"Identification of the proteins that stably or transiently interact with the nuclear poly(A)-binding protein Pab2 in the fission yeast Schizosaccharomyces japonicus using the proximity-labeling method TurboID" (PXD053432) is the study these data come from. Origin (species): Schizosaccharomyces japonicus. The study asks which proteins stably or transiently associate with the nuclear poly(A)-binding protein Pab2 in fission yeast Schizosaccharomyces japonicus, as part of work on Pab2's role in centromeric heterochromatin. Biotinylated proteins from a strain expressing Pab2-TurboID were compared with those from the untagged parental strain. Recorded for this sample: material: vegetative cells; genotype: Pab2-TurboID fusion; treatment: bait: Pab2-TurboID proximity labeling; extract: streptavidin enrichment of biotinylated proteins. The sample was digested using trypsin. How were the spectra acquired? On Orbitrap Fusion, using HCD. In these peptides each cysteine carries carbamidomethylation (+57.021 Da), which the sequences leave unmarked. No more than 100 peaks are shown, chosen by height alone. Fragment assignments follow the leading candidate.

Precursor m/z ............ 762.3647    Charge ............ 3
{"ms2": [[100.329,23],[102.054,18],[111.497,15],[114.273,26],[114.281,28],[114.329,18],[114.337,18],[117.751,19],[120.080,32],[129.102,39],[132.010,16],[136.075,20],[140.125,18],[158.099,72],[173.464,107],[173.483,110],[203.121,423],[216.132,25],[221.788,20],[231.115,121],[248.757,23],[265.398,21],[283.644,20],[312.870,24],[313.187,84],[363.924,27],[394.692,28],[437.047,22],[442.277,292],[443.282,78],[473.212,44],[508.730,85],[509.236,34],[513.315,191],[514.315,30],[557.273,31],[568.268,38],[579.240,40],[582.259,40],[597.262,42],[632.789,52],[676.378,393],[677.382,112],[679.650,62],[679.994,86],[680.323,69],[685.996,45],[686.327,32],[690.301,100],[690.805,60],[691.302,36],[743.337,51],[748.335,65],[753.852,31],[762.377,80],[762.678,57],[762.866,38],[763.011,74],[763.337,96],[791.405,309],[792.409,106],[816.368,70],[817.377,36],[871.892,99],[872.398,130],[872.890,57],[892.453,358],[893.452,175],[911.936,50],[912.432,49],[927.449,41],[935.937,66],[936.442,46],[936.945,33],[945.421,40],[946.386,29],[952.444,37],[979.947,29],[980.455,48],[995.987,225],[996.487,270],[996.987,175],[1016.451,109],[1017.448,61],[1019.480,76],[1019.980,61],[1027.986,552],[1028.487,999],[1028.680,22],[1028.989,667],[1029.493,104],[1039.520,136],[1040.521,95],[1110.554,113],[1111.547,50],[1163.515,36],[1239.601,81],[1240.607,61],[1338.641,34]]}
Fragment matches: 442.277 y(4)+, 513.315 y(5)+, 676.378 y(6)+, 791.405 y(7)+, 892.453 y(8)+, 1039.520 y(9)+, 1110.554 y(10)+, 1239.601 y(11)+, 871.892 y(15)++, 935.937 y(16)++, 1027.986 y(18)++, 231.115 b(2)+, 995.987 y(18)-CH4SO++, 1019.480 y(18)-NH3++, 203.121 a(2)+, 216.132 SK internal, 313.187 PSK internal, 557.273 PSKPM[Oxidation] internal, 102.054 E immonium, 120.080 F immonium, 136.075 Y immonium, 443.282 y(4)+ isotope, 514.315 y(5)+ isotope, 677.382 y(6)+ isotope, 792.409 y(7)+ isotope, 872.398 y(15)++ isotope, 893.452 y(8)+ isotope, 936.442 y(16)++ isotope, 936.945 y(16)++ 2nd isotope, 996.487 y(18)-CH4SO++ isotope, 996.987 y(18)-CH4SO++ 2nd isotope, 1019.980 y(18)-NH3++ isotope, 1028.487 y(18)++ isotope, 1028.989 y(18)++ 2nd isotope, 1029.493 y(18)++ 3rd isotope, 1040.521 y(9)+ isotope, 1240.607 y(11)+ isotope
Peptide: MVPSKPM[Oxidation]CVEAFTDYAPLGR
ID confidence: 99%
Precursor mass error: +1.4 ppm
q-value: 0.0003